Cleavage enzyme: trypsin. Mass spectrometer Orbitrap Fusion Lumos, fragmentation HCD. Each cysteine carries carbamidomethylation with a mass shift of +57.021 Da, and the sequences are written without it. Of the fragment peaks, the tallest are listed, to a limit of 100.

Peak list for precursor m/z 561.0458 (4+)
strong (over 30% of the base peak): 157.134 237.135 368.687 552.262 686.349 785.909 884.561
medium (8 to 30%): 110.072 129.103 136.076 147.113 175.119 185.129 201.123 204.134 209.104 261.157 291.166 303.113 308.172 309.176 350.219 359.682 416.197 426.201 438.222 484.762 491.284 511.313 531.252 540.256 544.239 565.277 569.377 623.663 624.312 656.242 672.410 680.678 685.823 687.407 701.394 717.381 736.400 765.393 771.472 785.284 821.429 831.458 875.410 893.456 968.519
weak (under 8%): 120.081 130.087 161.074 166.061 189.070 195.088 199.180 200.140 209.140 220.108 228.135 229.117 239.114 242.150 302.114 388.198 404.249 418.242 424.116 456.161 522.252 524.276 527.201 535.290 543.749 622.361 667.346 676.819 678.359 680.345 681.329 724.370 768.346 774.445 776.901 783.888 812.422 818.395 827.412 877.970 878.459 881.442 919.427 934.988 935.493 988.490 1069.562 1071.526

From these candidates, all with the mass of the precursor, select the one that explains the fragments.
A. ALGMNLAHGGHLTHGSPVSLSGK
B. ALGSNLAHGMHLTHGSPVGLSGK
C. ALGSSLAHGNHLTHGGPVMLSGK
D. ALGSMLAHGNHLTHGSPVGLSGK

ALGMNLAHGGHLTHGSPVSLSGK, choice A. Count the b and y ions that match: 23 for A, 9 for B, 11 for C and 8 for D.

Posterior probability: 99%
Fragment ions: [(157.134, "a2"), (686.349, "y21+++"), (785.909, "y16++"), (201.123, "internal SL"), (831.458, "y9"), (821.429, "y17++"), (291.166, "y3"), (185.129, "b2"), (687.407, "y7"), (717.381, "y15++"), (303.113, "internal GMN"), (129.103, "y1-H2O"), (484.762, "y10++"), (204.134, "y2"), (491.284, "y5"), (209.104, "internal AH"), (147.113, "y1"), (968.519, "y10"), (110.072, "immonium H"), (623.663, "y19+++"), (308.172, "internal GHL"), (416.197, "internal LGMN"), (535.290, "y11++"), (242.150, "b3"), (130.087, "y1-NH3"), (935.493, "y19++ isotope"), (524.276, "y16+++"), (667.346, "y20+++"), (195.088, "internal HG"), (1069.562, "y11"), (776.901, "y16-H2O++"), (161.074, "internal GM-CO"), (812.422, "y17-H2O++"), (774.445, "y8"), (877.970, "y18++"), (404.249, "y4"), (189.070, "internal GM"), (200.140, "internal NL-CO"), (239.114, "internal TH"), (228.135, "internal NL"), (934.988, "y19++")]